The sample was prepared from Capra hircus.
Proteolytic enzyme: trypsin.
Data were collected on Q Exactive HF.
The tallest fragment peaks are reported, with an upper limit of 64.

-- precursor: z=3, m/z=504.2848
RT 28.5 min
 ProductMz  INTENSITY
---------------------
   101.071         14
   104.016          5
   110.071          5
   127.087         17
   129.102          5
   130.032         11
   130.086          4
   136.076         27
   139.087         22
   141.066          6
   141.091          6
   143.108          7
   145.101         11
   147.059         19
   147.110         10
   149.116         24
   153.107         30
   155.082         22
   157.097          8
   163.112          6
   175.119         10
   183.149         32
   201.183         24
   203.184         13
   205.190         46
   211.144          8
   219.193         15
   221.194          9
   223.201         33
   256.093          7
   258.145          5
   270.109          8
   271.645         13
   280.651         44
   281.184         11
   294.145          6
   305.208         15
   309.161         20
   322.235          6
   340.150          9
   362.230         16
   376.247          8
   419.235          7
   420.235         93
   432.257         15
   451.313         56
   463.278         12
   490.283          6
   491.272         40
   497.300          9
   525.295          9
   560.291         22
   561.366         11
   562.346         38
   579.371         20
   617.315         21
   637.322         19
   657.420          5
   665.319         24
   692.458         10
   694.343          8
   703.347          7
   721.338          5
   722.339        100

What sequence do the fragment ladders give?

The precursor, m/z 504.2848 with charge state 3+, has neutral mass 1509.833 Da.

y ions, from the C-terminus, starting at water plus a proton (19.018):
y1 451.313: +432.295 = K(+304.21)
y2 579.371: +128.058 = Q
y3 692.458: +113.087 = L/I
MH+ - last y ion: 818.38 = residues not identified by this step

Stepping through the b ions from the N-terminus, beginning from a proton (1.007):
b1 420.235: +419.228 = D with the terminal +304.21
b2 491.272: +71.037 = A
b 665.319: +174.047 = tentatively S + S
b 722.339: +57.020 = G

Across the two ladders, b 722.339 to the complement of y 692.458: 97.05 = P

Reading, N- to C-terminus: (itraq8)-DA(174.047 Da)GPLQK(itraq8) (unresolved stretches are given as masses). L stands for leucine or isoleucine, which have the same mass.

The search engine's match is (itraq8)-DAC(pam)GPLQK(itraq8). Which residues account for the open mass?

C(pam) weighs 174.046, for the gap of 174.047.
The whole peptide comes to 1509.843 Da, against 1509.833 measured.

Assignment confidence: fairly confident
Assignments:
- 451.31: y(1)
- 579.37: y(2)
- 692.46: y(3)
- 420.24: b(1)
- 491.27: b(2)
- 665.32: b(3)
- 722.34: b(4)
- 562.35: y(2)-NH3
- 463.28: a(2)
- 637.32: a(3)
- 694.34: a(4)
- 101.07: immonium Q
- 305.21: tag ion